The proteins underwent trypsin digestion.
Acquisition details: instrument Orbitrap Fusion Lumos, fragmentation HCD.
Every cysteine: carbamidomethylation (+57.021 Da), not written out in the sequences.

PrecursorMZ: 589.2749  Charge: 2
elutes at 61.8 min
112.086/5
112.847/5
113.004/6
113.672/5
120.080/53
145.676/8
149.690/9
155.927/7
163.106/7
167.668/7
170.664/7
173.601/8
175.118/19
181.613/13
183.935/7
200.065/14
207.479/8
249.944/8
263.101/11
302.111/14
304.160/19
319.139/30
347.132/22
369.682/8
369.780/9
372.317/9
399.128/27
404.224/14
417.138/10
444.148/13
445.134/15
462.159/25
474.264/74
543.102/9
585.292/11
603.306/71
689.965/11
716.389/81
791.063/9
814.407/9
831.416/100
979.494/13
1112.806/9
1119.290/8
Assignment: [Formyl]-GNFDLEGLER
Confidence in the match: probable, 90%
Molecular formula: C50H76N14O19
Calculated mass: 1176.5411 Da
Error: -5.0 ppm
Bond coverage: 7 of 9
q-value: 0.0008
Observed mass: 1176.535 Da
Residues the ladder does not order: G1-N2, G7-L8
Assignments:
112.086/5 <imm(R-NH3)>
112.847/5 <?>
113.004/6 <?>
113.672/5 <?>
120.080/53 <imm(F)>
145.676/8 <?>
149.690/9 <?>
155.927/7 <?>
163.106/7 <?>
167.668/7 <?>
170.664/7 <?>
173.601/8 <?>
175.118/19 <y1>
181.613/13 <?>
183.935/7 <?>
200.065/14 <b2>
207.479/8 <?>
249.944/8 <?>
263.101/11 <int. FD>
302.111/14 <?>
304.160/19 <y2>
319.139/30 <a3>
347.132/22 <b3>
369.682/8 <?>
369.780/9 <?>
372.317/9 <?>
399.128/27 <?>
404.224/14 <?>
417.138/10 <?>
444.148/13 <b4-H2O>
445.134/15 <b4-NH3>
462.159/25 <b4>
474.264/74 <y4>
543.102/9 <?>
585.292/11 <y5-H2O>
603.306/71 <y5>
689.965/11 <?>
716.389/81 <y6>
791.063/9 <?>
814.407/9 <?>
831.416/100 <y7>
979.494/13 <?>
1112.806/9 <?>
1119.290/8 <?>